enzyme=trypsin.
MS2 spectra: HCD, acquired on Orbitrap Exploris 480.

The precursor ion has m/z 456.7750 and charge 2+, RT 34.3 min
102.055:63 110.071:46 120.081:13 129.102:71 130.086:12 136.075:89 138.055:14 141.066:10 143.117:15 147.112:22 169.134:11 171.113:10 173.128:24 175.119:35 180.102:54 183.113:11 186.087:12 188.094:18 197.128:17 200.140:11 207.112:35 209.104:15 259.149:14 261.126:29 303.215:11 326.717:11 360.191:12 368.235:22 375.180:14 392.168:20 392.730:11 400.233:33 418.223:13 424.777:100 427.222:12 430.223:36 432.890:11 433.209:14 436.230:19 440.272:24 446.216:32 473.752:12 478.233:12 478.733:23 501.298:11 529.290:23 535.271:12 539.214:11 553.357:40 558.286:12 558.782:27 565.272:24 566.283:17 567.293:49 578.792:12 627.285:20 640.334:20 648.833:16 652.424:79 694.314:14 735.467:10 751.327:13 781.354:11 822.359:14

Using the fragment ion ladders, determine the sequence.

The precursor ion at m/z 456.7750 carries charge 2+, so its neutral mass is 911.535 Da.

From the C-terminus, the y series, with water plus one proton (19.018) as its origin:
y1 147.112: +128.094 = K
y2 303.215: +156.103 = R
y3 440.272: +137.057 = H
y4 553.357: +113.085 = L/I
y5 652.424: +99.067 = V
Remainder from the last y ion to MH+: 260.12 = possibly L/I + M(+15.99), or P + Y (order not shown)

From a start of one proton (1.007), the b ions read from the N-terminal end:
b2 261.126: +260.119 = possibly L/I + M(+15.99), or P + Y (order not shown)
b3 360.191: +99.065 = V

These singly charged ions give only part of the sequence: <gap 260.119>VLHRK. Leu and Ile weigh the same, so both are written L.

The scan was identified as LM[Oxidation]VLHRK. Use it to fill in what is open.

LM[Oxidation] accounts for the 260.119 gap (calc. 260.119).
Peptide mass: 911.537 Da (calculated).

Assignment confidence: 99%
Explained peaks: parent-CH4SO++ (424.777); y5+ (652.424); y1-H2O+ (129.102); Imm-H (110.071); y4+ (553.357); y6++ (400.233); b2+ (261.126); y3+ (440.272); y1+ (147.112); y6-CH4SO++ (368.235); b2-CH4SO+ (197.128); b3+ (360.191); y1-NH3+ (130.086); y5++ (326.717); y2+ (303.215); y6-CH4SO+ (735.467)